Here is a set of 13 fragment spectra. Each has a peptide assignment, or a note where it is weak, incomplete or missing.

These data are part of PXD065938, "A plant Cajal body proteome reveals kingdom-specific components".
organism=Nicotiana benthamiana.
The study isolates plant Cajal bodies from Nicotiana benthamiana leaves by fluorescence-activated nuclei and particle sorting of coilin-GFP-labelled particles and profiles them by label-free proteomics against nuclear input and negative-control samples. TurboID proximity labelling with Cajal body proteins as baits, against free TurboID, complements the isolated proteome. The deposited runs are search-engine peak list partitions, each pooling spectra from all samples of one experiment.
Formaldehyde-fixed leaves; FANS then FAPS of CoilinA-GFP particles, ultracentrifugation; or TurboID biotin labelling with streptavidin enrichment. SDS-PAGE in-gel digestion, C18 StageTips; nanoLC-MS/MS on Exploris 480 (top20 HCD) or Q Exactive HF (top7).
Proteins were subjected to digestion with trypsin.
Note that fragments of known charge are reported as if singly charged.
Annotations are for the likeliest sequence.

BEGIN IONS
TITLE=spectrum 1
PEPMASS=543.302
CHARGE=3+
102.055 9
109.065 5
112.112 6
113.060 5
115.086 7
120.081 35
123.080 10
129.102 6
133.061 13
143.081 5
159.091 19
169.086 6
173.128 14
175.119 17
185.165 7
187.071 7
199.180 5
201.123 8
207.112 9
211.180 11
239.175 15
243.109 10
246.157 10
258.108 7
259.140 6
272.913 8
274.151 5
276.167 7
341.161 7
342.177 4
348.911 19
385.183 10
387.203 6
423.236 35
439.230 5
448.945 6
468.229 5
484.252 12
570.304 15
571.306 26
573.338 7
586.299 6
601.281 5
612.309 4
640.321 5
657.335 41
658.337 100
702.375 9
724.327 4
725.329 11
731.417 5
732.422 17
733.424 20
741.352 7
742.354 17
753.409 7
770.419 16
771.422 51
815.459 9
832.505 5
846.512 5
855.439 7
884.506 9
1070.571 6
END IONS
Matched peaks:
- 175.119: y1
- 246.157: y2
- 573.338: y5
- 702.375: y6
- 815.459: y7
- 601.281: b6
- 185.165: a2
- 102.055: immonium E
Candidates:
1. VIDASDVILEVLDAR | 85%
Neutral mass: 1626.884 Da | Residues whose order the peaks leave open: V1-D6, V7-I8, V11-D13

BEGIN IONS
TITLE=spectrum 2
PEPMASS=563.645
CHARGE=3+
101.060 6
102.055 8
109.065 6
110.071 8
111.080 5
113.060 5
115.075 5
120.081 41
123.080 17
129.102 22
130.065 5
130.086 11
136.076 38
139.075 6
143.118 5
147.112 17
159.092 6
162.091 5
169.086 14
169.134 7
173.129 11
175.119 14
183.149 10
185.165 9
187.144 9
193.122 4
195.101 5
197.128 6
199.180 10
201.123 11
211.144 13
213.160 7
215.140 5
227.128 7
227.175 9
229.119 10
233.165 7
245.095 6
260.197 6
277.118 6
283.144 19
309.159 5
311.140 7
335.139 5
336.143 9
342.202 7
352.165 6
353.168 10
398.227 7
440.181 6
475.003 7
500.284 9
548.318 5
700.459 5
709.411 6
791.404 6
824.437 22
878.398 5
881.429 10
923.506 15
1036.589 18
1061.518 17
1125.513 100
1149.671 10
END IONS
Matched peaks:
- 175.119: y1
- 709.411: y7
- 824.437: y8
- 923.506: y9
- 1036.589: y10
- 1149.671: y11
- 311.140: b2
- 440.181: b3
- 283.144: a2
- 342.202: EVI internal
- 102.055: immonium E
- 110.071: immonium H
- 120.081: immonium F
- 136.076: immonium Y
Candidates:
1. YFEVILVDAAHAAIR as its M+1 isotope | 99%
Neutral mass: 1687.913 Da (M+1 peak) | Residues whose order the peaks leave open: Y1-F2, A9-I14

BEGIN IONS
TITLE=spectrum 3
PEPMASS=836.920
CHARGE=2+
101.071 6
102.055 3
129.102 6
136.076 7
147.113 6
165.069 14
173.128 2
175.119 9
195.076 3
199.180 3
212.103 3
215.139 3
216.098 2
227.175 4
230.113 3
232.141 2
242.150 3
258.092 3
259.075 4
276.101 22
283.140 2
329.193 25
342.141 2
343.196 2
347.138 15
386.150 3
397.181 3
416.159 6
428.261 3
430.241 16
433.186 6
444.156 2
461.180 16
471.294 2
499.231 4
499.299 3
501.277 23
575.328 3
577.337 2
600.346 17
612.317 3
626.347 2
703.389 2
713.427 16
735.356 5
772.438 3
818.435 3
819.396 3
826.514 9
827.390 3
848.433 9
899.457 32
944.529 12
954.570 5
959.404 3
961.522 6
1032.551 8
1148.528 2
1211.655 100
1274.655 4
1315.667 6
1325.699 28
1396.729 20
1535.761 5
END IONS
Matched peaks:
- 175.119: y1
- 232.141: y2
- 329.193: y3
- 430.241: y4
- 501.277: y5
- 600.346: y6
- 713.427: y7
- 826.514: y8
- 954.570: y9
- 1211.655: y11
- 1325.699: y12
- 1396.729: y13
- 276.101: b2
- 347.138: b3
- 461.180: b4
- 959.404: b8
- 212.103: b2-CH4SO
- 258.092: b2-H2O
- 259.075: b2-NH3
- 283.140: b3-CH4SO
- 397.181: b4-CH4SO
- 444.156: b4-NH3
- 433.186: a4
- 199.180: IL-CO internal
- 227.175: IL internal
- 242.150: QI internal
- 386.150: PC(+57.02)Q internal
- 499.231: PC(+57.02)QI internal
- 612.317: PC(+57.02)QIL internal
- 101.071: immonium Q
Candidates:
1. M(+15.99)QANPC(+57.02)QILVATPGR as its M+1 isotope | 99%
Neutral mass: 1671.825 Da (M+1 peak) | Residues whose order the peaks leave open: M1-Q2, P5-C6

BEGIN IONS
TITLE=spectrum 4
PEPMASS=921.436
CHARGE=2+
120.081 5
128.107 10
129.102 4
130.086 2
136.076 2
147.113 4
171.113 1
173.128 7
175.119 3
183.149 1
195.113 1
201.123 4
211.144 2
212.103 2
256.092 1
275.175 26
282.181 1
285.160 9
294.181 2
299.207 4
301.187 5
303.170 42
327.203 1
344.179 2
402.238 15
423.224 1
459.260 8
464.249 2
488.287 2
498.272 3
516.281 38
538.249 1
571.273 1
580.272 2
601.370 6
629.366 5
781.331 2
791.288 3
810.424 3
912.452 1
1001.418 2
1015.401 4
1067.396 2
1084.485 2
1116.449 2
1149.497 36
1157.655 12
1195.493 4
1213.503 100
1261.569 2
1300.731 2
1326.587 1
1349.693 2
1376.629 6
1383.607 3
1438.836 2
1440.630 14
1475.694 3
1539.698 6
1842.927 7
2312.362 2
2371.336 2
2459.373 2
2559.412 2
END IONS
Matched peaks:
- 147.113: y1
- 294.181: y2
- 423.224: y3
- 538.249: y4
- 781.331: y6
- 1015.401: y8
- 1116.449: y9
- 1213.503: y10
- 1326.587: y11
- 1383.607: y12
- 1440.630: y13
- 1539.698: y14
- 303.170: b2
- 402.238: b3
- 459.260: b4
- 516.281: b5
- 629.366: b6
- 129.102: y1-H2O
- 130.086: y1-NH3
- 1149.497: y10-CH4SO
- 1195.493: y10-H2O
- 1376.629: y13-CH4SO
- 1475.694: y14-CH4SO
- 285.160: b2-H2O
- 498.272: b5-H2O
- 128.107: a1
- 275.175: a2
- 488.287: a5
- 601.370: a6
- 171.113: GI internal
- 183.149: IP-CO internal
- 211.144: IP internal
- 327.203: VGGI internal
- 120.081: immonium F
Candidates:
1. (+42.01)-IFVGGIPTSM(+15.99)NEDEFK | 85%
Neutral mass: 1840.857 Da | Residues whose order the peaks leave open: I1-F2, S9-M10, N11-E12

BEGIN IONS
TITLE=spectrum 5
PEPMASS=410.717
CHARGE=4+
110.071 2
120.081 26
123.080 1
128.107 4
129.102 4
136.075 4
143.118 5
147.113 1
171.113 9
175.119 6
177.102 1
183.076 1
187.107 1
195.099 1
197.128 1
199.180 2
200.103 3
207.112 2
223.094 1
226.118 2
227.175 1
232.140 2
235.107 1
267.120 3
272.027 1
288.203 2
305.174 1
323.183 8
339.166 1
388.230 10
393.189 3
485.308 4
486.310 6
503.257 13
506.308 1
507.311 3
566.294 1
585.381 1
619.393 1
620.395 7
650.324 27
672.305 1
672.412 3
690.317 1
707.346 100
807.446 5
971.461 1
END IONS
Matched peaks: none
Candidates: unidentified
Neutral mass: 1638.839 Da

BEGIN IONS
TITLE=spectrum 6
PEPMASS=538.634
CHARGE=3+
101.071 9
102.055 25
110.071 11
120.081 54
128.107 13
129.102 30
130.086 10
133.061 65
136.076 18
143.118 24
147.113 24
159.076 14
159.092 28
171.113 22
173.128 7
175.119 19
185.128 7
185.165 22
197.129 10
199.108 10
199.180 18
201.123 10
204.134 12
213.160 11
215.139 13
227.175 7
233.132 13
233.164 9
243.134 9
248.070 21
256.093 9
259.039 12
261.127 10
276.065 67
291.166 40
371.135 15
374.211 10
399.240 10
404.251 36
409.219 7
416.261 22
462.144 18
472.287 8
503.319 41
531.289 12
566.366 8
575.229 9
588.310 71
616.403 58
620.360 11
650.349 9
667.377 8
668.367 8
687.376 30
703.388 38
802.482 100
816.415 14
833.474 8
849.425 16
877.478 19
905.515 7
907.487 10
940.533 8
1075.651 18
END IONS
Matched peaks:
- 175.119: y1
- 416.261: y4
- 531.289: y5
- 588.310: y6
- 687.376: y7
- 816.415: y8
- 213.160: b2
- 667.377: b7-H2O
- 668.367: b7-NH3
- 185.165: a2
Candidates:
1. IVNTGTVLQ(+0.98)VGDGIAR | 90%
Neutral mass: 1612.880 Da | Residues whose order the peaks leave open: I1-V2, N3-L8, G13-A15

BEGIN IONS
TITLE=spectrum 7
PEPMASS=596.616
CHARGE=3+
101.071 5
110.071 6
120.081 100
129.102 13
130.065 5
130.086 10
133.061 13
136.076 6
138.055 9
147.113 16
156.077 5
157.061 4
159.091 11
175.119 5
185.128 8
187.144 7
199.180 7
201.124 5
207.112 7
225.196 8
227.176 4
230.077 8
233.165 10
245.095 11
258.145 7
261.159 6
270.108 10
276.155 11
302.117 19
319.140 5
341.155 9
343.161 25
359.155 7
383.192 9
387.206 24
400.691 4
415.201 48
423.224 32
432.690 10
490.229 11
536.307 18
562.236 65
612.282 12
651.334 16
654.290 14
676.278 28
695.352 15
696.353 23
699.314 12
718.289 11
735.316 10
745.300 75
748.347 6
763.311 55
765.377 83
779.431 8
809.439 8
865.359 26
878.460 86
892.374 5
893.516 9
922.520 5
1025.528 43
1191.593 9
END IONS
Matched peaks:
- 147.113: y1
- 276.155: y2
- 423.224: y3
- 536.307: y4
- 651.334: y5
- 765.377: y6
- 383.192: y6^2+
- 878.460: y7
- 1025.528: y8
- 245.095: b2
- 302.117: b3
- 415.201: b4
- 562.236: b5
- 676.278: b6
- 763.311: b7
- 129.102: y1-H2O
- 130.086: y1-NH3
- 258.145: y2-H2O
- 748.347: y6-NH3
- 612.282: b6-CH4SO
- 699.314: b7-CH4SO
- 745.300: b7-H2O
- 892.374: b8-H2O
- 387.206: a4
- 735.316: a7
- 230.077: ND internal
- 233.165: FI-CO internal
- 261.159: FI internal
- 343.161: IND internal
- 490.229: FIND internal
- 120.081: immonium F
Candidates:
1. (+42.01)-AMGIM(+15.99)NSFINDIFEK | 90%
Neutral mass: 1786.826 Da | Residues whose order the peaks leave open: A1-M2

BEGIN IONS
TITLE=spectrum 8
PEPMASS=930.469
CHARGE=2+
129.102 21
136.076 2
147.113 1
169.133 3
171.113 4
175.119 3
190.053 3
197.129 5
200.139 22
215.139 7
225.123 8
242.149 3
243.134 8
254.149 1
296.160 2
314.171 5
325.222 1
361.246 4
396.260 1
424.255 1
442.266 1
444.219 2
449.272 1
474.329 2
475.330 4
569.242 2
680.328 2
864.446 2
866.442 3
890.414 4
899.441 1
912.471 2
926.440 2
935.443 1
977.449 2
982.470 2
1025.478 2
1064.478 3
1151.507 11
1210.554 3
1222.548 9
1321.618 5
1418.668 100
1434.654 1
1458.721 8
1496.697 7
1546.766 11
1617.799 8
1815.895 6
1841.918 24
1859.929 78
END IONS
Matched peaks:
- 175.119: y1
- 444.219: y4
- 890.414: y7
- 977.449: y8
- 1064.478: y9
- 1151.507: y10
- 1222.548: y11
- 1321.618: y12
- 1418.668: y13
- 1546.766: y14
- 1617.799: y15
- 243.134: b2
- 314.171: b3
- 442.266: b4
- 225.123: b2-H2O
- 296.160: b3-H2O
- 424.255: b4-H2O
- 215.139: a2
- 1859.929: precursor
- 169.133: PV-CO internal
- 171.113: VA internal
- 197.129: PV internal
- 200.139: AK internal
- 325.222: KPV internal
- 396.260: VAKP internal
- 136.076: immonium Y
Candidates:
1. (+42.01)-TVAKPVASSSPWYGPDR | 85%
Neutral mass: 1858.923 Da | Residues whose order the peaks leave open: T1-V2, P11-Y13, G14-D16

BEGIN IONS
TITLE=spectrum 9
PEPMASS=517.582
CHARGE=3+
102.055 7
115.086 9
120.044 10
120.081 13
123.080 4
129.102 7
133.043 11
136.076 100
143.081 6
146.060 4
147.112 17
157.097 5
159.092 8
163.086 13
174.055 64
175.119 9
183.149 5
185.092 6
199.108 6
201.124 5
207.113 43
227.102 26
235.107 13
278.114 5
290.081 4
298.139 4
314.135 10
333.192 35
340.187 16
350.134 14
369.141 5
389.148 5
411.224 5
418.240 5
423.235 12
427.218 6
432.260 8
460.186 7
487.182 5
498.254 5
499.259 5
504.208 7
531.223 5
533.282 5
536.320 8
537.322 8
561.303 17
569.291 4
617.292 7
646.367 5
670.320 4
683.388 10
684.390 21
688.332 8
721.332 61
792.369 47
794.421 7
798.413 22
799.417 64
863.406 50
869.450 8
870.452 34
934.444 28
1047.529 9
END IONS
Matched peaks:
- 147.112: y1
- 333.192: y2
- 432.260: y3
- 561.303: y4
- 721.332: y5
- 792.369: y6
- 863.406: y7
- 934.444: y8
- 1047.529: y9
- 278.114: b2
- 504.208: b4
- 617.292: b5
- 688.332: b6
- 129.102: y1-H2O
- 670.320: b6-H2O
- 163.086: a1
- 314.135: SPE internal
- 340.187: PEL internal
- 389.148: C(+57.02)EV internal
- 411.224: PELA internal
- 427.218: SPEL internal
- 460.186: AC(+57.02)EV internal
- 102.055: immonium E
- 133.043: immonium C(cam)
- 159.092: immonium W
Candidates:
1. W(+3.99)SPELAAAC(+57.02)EVWK | 90%
Neutral mass: 1549.724 Da | Residues whose order the peaks leave open: W1-S2, P3-E4

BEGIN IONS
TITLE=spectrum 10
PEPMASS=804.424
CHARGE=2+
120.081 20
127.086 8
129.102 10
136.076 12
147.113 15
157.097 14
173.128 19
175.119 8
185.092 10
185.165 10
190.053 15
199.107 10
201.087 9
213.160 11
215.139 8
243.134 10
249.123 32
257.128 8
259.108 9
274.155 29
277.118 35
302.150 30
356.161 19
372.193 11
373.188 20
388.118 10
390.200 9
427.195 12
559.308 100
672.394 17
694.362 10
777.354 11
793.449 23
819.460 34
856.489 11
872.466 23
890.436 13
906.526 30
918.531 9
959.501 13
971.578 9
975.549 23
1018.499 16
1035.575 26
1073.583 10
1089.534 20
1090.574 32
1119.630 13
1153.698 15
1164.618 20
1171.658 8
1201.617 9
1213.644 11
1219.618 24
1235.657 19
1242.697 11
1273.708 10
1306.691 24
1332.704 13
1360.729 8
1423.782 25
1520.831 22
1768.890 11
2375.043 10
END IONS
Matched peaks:
- 147.113: y1
- 793.449: y7
- 906.526: y8
- 1035.575: y9
- 1164.618: y10
- 1235.657: y11
- 1306.691: y12
- 302.150: b2
- 373.188: b3
- 129.102: y1-H2O
- 971.578: y9-CH4SO
- 1171.658: y11-CH4SO
- 1242.697: y12-CH4SO
- 356.161: b3-NH3
- 427.195: b4-NH3
- 127.086: a1
- 274.155: a2
- 120.081: immonium F
Candidates:
1. (+26.02)-QFAAEEISSM(+15.99)VLIK | 85%
Neutral mass: 1606.833 Da | Residues whose order the peaks leave open: Q1-F2, S8-I13

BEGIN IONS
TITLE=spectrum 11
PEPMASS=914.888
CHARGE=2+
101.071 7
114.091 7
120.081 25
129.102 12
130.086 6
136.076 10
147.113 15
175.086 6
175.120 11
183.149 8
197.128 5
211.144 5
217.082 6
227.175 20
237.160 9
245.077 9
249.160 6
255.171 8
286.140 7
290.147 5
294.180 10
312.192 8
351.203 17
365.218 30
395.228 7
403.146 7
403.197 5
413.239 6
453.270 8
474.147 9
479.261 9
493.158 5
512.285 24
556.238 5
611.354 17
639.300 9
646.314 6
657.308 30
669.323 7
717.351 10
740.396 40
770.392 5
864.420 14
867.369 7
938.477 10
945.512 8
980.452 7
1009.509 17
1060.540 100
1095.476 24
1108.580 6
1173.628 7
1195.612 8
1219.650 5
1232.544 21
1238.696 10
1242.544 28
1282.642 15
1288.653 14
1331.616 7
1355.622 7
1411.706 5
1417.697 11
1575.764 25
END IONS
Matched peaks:
- 175.120: y1
- 867.369: y6
- 980.452: y7
- 1095.476: y8
- 1242.544: y9
- 1355.622: y10
- 245.077: b2
- 474.147: b4
- 217.082: a2
- 120.081: immonium F
Candidates:
1. DENDLFDIM(+31.99)DDWLR | 50%
2. DENDLFDIMDDW(+31.99)LR | 40%
The peaks do not settle the modification site.
Neutral mass: 1827.761 Da

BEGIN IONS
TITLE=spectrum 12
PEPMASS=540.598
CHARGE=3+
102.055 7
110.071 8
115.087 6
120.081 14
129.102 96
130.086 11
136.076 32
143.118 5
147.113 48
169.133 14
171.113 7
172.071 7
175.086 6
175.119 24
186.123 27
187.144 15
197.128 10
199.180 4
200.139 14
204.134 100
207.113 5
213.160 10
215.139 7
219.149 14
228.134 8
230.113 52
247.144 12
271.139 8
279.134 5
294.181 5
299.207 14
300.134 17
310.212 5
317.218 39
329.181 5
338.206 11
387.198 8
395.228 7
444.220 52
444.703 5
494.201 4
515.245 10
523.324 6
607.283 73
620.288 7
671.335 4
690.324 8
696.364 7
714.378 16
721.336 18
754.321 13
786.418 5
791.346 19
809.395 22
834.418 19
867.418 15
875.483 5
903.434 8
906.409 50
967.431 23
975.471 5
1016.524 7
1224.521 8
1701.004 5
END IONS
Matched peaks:
- 175.119: y1
- 387.198: y3
- 444.220: y4
- 607.283: y5
- 906.409: y7
- 1224.521: y11
- 200.139: b2
- 714.378: b8
- 791.346: y6-H2O
- 444.703: y7-H2O^2+
- 696.364: b8-H2O
- 515.245: PVSSGS internal
- 136.076: immonium Y
Candidates:
1. AKPVSSGSPW(+15.99)YGPDR | 70%
2. AKPVSSGSP(+15.99)WYGPDR | 5%
The peaks do not settle the modification site.
Neutral mass: 1618.772 Da

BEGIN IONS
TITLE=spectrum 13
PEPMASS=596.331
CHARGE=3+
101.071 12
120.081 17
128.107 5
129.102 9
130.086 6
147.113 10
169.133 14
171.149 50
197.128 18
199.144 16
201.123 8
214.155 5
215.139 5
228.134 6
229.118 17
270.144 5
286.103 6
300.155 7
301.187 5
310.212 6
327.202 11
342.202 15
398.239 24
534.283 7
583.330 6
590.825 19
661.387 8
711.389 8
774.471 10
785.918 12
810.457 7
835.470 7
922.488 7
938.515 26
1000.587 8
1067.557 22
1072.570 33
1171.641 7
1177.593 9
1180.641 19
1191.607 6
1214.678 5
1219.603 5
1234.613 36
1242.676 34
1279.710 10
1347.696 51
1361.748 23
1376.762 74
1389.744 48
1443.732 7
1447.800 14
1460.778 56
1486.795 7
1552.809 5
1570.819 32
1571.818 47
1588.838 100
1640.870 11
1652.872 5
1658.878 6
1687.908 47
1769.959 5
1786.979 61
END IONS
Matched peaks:
- 147.113: y1
- 301.187: y3
- 398.239: y4
- 1177.593: y11
- 1234.613: y12
- 1347.696: y13
- 1460.778: y14
- 1588.838: y15
- 1687.908: y16
- 199.144: b2
- 327.202: b3
- 1072.570: b10
- 1171.641: b11
- 1242.676: b12
- 1389.744: b13
- 1486.795: b14
- 1640.870: b16
- 129.102: y1-H2O
- 130.086: y1-NH3
- 1570.819: y15-H2O
- 1571.818: y15-NH3
- 785.918: y15-H2O^2+
- 171.149: a2
- 1214.678: a12
- 1361.748: a13
- 1786.979: precursor
- 169.133: PV-CO internal
- 197.128: PV internal
- 228.134: VQ internal
- 310.212: PVL internal
- 101.071: immonium Q
- 120.081: immonium F
Candidates:
1. VVQIIGPVLDVAFPPGK with a calcium ion in place of two protons (+37.947 Da) (unlocalised) | 90%
Neutral mass: 1785.971 Da